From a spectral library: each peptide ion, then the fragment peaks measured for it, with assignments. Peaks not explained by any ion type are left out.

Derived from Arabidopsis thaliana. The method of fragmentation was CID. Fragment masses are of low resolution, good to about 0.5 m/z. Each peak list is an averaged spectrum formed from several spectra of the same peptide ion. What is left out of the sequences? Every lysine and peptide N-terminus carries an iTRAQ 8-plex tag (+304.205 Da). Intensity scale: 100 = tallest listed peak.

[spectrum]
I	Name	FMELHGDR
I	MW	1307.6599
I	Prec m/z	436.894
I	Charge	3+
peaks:
175.11:27 "y1"
242.57:51 "y4++"
299.36:83 "y5++"
347.33:61 "y3"
404.21:22 "b4-H2O++"
430.91:54 "prec-H2O+++"
452.39:60 "b1"
484.25:95 "y4"
501.55:29 "b6-H2O++"
568.05:54 "b7++"
583.53:32 "b2"
597.41:37 "y5"
712.26:100 "b3"
713.41:21 "b3 M+1"
825.40:40 "b4"
Conf.: almost certain

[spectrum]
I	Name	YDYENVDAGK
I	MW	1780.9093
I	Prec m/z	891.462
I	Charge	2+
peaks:
451.33:13 "y1"
468.38:19 "b1"
508.37:10 "y2"
579.44:73 "y3"
580.53:12 "y3 M+1"
583.26:88 "b2"
584.37:16 "b2 M+1"
694.45:16 "y4"
875.62:22 "b4"
876.60:9 "b4 M+1"
882.56:12 "prec-H2O++"
989.64:12 "b5"
1036.69:7 "y7"
1088.50:25 "b6"
1089.57:9 "b6 M+1"
1199.74:75 "y8"
1200.73:34 "y8 M+1"
1203.65:100 "b7"
1204.64:36 "b7 M+1"
1274.68:15 "b8"
1314.62:28 "y9 or b9-NH3"
Conf.: almost certain